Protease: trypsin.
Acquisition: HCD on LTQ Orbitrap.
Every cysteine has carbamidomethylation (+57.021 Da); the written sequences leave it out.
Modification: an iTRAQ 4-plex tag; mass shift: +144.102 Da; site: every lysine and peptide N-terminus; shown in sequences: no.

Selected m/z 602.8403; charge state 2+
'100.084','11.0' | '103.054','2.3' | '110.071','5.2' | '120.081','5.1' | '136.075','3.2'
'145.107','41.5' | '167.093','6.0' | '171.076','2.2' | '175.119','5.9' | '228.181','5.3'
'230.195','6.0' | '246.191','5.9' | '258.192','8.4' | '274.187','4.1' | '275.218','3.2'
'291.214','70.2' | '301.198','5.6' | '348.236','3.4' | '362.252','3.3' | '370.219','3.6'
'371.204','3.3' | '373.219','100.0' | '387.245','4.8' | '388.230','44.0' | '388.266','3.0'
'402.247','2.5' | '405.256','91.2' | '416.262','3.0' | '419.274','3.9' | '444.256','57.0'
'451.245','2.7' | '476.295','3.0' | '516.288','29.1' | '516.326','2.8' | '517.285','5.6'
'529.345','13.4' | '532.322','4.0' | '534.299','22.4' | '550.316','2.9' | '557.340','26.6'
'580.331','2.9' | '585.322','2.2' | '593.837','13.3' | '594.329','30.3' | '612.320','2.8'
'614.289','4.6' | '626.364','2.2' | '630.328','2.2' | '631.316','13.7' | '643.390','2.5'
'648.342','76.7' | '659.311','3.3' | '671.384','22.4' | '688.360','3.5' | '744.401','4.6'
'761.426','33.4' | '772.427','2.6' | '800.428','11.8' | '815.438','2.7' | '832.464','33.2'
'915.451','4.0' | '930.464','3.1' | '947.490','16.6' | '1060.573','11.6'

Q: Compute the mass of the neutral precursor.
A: The neutral mass is 1203.666 Da, from (m/z − 1.00728) × 2.

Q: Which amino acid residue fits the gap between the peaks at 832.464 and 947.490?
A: Gap 115.026: aspartate (D), residue mass 115.027.

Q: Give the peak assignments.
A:
y1 291.21
y2 405.26
y3 534.30
y4 648.34
y5 761.43
y6 832.46
y7 947.49
b1 258.19
b2 373.22
b3 444.26
b4 557.34
b5 671.38
b6 800.43
y1-NH3 274.19
y2-H2O 387.25
y2-NH3 388.23
y3-H2O 516.29
y4-H2O 630.33
y4-NH3 631.32
y5-NH3 744.40
y6-NH3 815.44
y7-NH3 930.46
a1 230.20
a3 416.26
a4 529.35
a5 643.39
a6 772.43
parent-H2O++ 593.84
parent-NH3++ 594.33

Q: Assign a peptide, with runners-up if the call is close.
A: {"IDALNENK": 0.99}

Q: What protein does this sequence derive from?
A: Beta-lactoglobulin (LGB, P02754, Bos taurus), residues 100 to 107.